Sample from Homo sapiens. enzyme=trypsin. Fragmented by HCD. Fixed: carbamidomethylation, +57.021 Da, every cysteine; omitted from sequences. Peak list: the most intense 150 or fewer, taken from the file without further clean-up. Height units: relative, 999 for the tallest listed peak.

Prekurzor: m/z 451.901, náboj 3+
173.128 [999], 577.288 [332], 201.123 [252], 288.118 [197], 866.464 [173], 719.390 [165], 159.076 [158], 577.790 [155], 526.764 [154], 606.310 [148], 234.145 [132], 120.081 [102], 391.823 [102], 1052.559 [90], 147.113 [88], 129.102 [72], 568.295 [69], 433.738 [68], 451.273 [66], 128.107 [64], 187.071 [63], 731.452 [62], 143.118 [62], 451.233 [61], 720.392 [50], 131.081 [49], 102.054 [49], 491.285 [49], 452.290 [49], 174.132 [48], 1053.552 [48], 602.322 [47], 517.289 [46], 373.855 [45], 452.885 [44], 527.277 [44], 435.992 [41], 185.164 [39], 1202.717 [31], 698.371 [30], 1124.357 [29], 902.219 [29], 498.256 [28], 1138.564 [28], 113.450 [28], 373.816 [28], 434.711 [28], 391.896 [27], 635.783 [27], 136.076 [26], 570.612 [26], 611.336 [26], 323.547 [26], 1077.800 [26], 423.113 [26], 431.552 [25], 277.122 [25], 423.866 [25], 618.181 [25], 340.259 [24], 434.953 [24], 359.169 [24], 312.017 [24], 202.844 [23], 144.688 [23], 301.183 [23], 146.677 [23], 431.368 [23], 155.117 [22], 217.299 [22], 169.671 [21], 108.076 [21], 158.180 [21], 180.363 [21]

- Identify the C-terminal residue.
  Lysine (K)

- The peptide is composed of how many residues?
  Residue count: 12.

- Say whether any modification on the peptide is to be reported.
  Negative.

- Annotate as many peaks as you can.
  147.113 = y1 +K, 234.145 = y2 +S, 491.285 = y4 +KE, 606.310 = y5 +D, 719.390 = y6 +I, 866.464 = y7 +F, 433.738 = y7^2, 498.256 = y8^2 +E, 526.764 = y9^2 +G, 577.288 = y10^2 +T, 201.123 = b2 +TV, 129.102 = y1-H2O, 568.295 = y10-H2O^2, 173.128 = a2, 131.081 = internal TG-CO, 159.076 = internal TG, 187.071 = internal GE, 288.118 = internal TGE, 102.054 = imm E, 120.081 = imm F, 174.132 = a2 13C, 577.790 = y10^2 13C, 720.392 = y6 13C

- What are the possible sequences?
  TVTGEFIDKESK (0.99)

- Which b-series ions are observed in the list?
  b2.

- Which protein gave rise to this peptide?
  Immunoglobulin superfamily member 3 (IGSF3, O75054), residues 384 to 395.

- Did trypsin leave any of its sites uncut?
  The number of missed sites is 1: after K9.

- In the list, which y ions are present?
  y1, y2, y4, y5, y6, y7, y8, y9 and y10.